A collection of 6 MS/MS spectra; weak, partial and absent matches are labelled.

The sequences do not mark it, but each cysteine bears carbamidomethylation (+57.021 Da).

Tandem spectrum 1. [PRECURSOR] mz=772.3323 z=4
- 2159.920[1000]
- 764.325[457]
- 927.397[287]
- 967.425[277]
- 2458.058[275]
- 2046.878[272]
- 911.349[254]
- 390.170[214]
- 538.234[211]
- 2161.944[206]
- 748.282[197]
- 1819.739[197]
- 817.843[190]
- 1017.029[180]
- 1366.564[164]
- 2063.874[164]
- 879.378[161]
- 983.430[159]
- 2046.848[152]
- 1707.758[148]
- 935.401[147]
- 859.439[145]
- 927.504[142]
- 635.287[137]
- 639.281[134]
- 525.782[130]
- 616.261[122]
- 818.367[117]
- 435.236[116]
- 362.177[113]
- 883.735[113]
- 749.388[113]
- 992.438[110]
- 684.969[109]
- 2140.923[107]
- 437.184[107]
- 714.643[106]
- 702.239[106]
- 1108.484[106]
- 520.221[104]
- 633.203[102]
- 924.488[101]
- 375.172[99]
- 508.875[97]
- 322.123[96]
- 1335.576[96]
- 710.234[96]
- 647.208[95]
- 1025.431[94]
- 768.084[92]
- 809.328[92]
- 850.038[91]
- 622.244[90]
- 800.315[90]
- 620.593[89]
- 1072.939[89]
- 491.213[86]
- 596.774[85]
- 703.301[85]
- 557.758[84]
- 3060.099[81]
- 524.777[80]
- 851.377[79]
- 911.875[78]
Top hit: YCLTPEYPELGEPAHNHHAHN(+0.98)YYN(+0.98)SA [30%]; alternatively YCLTPEYPELGEPAHN(+0.98)HHAHN(+0.98)YYNSA [30%]; alternatively YCLTPEYPELGEPAHN(+0.98)HHAHNYYN(+0.98)SA [25%]
Observed mass: 3085.300 Da
Fragment annotation for the first candidate:
  375.17 int CLT
  437.18 b3
  491.21 int TPEY
  520.22 b4-H2O
  538.23 b4
  616.26 int PEYPE
  635.29 b5
  764.33 b6
  768.08 precursor-NH3++++
  809.33 y14-NH3++
  817.84 y14++
  879.38 b15++
  927.40 b7
  967.43 y17++
  2159.92 y19

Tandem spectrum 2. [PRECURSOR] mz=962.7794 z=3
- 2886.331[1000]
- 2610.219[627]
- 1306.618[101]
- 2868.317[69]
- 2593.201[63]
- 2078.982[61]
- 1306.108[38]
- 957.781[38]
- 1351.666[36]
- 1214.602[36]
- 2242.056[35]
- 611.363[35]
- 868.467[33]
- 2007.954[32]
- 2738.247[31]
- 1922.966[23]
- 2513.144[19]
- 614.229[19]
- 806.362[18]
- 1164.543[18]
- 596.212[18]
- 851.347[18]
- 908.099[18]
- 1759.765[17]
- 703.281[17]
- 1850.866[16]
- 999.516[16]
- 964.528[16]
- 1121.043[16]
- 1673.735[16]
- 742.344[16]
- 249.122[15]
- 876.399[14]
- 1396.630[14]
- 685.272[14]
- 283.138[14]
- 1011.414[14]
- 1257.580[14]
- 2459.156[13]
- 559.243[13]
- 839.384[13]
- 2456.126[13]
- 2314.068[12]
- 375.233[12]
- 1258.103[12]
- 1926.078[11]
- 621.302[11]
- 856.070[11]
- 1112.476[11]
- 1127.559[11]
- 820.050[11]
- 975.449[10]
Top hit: unassigned
Observed mass: 2885.316 Da

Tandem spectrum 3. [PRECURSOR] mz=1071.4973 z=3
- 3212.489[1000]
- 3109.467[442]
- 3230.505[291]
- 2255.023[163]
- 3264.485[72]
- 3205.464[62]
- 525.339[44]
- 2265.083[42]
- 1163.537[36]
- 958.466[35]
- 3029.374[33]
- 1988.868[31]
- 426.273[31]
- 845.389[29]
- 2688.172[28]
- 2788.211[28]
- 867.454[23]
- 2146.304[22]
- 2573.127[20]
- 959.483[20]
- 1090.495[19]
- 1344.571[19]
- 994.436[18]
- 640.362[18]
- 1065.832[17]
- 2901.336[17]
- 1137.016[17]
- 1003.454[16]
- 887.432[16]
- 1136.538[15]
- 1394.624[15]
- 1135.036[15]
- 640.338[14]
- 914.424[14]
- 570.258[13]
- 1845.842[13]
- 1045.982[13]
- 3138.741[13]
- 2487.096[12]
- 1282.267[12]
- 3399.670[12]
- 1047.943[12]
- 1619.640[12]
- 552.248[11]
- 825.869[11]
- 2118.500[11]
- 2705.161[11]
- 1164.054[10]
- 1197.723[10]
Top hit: ALGALVDSCAPGLCPDWDSWDASKPVTN(-17.03)AR [35%]
Observed mass: 3211.470 Da
Fragment annotation:
  426.27 b5
  525.34 b6
  640.34 y6
  640.36 b7
  887.43 b9
  914.42 y16++
  958.47 b10
  994.44 y17++
  1065.83 precursor-NH3+++
  1163.54 y21++
  1344.57 y24++
  2255.02 y20
  2573.13 b24
  2688.17 y24
  3212.49 precursor

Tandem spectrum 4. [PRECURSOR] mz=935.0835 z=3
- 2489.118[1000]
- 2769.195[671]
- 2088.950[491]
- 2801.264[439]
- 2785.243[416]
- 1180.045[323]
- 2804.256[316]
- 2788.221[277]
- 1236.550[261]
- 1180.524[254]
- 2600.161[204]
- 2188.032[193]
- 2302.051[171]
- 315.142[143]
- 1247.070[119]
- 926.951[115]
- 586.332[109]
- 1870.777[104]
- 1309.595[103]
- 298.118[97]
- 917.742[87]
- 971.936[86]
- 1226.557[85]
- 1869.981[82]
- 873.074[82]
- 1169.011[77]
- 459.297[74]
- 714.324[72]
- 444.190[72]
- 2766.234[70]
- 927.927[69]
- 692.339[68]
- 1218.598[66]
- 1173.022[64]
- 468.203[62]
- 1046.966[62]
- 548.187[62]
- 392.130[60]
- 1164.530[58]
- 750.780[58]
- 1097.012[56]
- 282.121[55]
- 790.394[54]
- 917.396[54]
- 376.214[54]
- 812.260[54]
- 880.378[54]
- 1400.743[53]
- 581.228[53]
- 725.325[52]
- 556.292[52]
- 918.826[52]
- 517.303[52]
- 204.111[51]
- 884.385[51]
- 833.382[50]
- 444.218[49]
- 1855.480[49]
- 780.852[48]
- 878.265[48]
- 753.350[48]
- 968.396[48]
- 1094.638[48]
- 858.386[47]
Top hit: WQQ(+0.98)GNVFSCSVMHEALHNHYTQK isolated at M+1 [20%]; alternatively WQQ(+0.98)GN(+0.98)VFSCSVMHEALHNHYTQK [10%]; alternatively WQEGNVFSCSVMHEALHNHYTQK isolated at M+1 [5%]
Observed mass: 2802.229 Da (M+1 peak)
Fragment annotation for the first candidate:
  298.12 b2-NH3
  315.14 b2
  376.21 y3
  444.19 b3
  556.29 y9++
  714.32 b6
  790.39 y6
  927.93 y15++
  1180.05 y20++
  2088.95 y17
  2188.03 y18
  2302.05 y19

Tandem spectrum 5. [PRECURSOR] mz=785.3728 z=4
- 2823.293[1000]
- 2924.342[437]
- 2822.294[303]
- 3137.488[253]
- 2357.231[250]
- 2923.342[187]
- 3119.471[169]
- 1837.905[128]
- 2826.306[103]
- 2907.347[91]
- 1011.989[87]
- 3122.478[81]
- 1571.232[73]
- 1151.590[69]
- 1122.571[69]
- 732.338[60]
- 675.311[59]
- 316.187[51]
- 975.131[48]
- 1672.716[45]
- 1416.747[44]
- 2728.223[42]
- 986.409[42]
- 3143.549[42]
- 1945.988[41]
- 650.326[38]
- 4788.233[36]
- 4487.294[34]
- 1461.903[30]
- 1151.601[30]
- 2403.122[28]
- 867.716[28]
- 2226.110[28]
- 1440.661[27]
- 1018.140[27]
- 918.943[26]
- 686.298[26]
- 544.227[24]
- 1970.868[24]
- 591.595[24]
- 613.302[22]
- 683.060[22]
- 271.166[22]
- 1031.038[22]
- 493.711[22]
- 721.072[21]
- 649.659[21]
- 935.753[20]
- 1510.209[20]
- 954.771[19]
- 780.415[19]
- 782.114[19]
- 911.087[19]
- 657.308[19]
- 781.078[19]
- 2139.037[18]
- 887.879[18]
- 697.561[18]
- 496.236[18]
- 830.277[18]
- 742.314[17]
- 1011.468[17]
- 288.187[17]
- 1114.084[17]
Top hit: TLTPGGHAEHDGQPYCHKPCYGILFGPK isolated at M+1 [50%]; alternatively TLTPGGHAEHDGQ(+0.98)PYCHKPCYGILFGPK [10%]
Observed mass: 3137.462 Da (M+1 peak)
Fragment annotation for the first candidate:
  316.19 b3
  918.94 y15++
  1151.59 y10
  1416.75 y12
  1510.21 y27-NH3++
  2403.12 y20
  2822.29 y25
  2823.29 y25 isotope
  2923.34 y26
  2924.34 y26 isotope
  3137.49 precursor

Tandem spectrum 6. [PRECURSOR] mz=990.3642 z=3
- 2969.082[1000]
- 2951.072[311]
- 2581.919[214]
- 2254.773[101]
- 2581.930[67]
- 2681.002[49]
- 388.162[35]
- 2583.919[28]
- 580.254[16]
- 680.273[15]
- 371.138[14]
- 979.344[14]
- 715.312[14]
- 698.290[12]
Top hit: QCVPTEPCEDAEDDCGNDFQCSTGR plus a sodium ion in place of a proton (+21.982 Da), site not determined [40%]
Observed mass: 2968.071 Da
Fragment annotation:
  371.14 b3-NH3
  388.16 b3
  580.25 y5
  698.29 b6-NH3
  715.31 b6
  2254.77 y19
  2581.92 y22
  2681.00 y23
  2969.08 precursor

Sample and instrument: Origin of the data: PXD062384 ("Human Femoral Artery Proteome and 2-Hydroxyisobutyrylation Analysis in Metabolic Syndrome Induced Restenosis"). Sampled organism(s): Homo sapiens. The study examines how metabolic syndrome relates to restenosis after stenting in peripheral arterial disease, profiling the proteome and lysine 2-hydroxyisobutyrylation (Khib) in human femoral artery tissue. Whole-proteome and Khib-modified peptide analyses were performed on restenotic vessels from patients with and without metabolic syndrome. The proteins underwent trypsin digestion. The mass spectrometer used for acquisition was timsTOF Pro. The software merged each recognised isotope cluster into one peak at charge 1.